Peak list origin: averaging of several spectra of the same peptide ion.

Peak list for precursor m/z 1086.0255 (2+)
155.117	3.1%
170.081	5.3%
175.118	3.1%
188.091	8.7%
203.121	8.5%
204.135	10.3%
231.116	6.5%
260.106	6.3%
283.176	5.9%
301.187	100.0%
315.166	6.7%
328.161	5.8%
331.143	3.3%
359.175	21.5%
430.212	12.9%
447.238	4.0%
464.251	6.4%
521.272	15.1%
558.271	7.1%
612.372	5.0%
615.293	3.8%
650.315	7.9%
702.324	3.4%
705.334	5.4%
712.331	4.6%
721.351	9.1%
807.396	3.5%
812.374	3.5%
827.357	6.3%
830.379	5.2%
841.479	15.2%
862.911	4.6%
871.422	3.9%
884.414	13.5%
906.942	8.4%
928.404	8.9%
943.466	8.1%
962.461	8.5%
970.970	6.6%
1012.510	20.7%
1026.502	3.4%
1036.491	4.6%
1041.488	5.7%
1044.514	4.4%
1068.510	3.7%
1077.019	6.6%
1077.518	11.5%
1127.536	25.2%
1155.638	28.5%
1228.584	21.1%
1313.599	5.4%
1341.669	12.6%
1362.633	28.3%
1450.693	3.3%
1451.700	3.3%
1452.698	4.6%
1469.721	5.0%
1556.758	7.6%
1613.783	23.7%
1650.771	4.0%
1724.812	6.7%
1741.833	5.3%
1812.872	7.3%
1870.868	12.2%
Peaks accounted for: y2 = 204.135; y3 = 301.187; y4 = 464.251; y5 = 521.272; y6 = 650.315; y7 = 721.351; y8 = 884.414; y9 = 1012.510; y10 = 1127.536; y11 = 1228.584; y12 = 1341.669; y13 = 1469.721; y14 = 1556.758; y15 = 1613.783; y15(2+) = 807.396; y16 = 1741.833; y16(2+) = 871.422; y17 = 1812.872; y17(2+) = 906.942; y18(2+) = 970.970; y19(2+) = 1036.491; b2 = 231.116; b3 = 359.175; b4 = 430.212; b5 = 558.271; b6 = 615.293; b7 = 702.324; b8 = 830.379; b9 = 943.466; b10 = 1044.514; b13 = 1450.693; b15 = 1650.771; b17 = 1870.868; y3-18 = 283.176; y13-17 = 1452.698; y16-17 = 1724.812; y16-17(2+) = 862.911; y18-17(2+) = 962.461; b8-18 = 812.374; b10-18 = 1026.502; a2 = 203.121; prec-18(2+) = 1077.019; prec-17(2+) = 1077.518; int. MQ = 260.106; int. QAQ = 328.161; int. MQA = 331.143; b13 iso1 = 1451.700
Peptide call: VMQAQGSQLTN[+0.9840]KYAEGYPGK
Confidence in the match: 0.99
Protein match: Serine hydroxymethyltransferase (glyA, P0A825) | Residues whose order the peaks leave open: G19-K20

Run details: The sample originates from Escherichia coli. The method of fragmentation was HCD.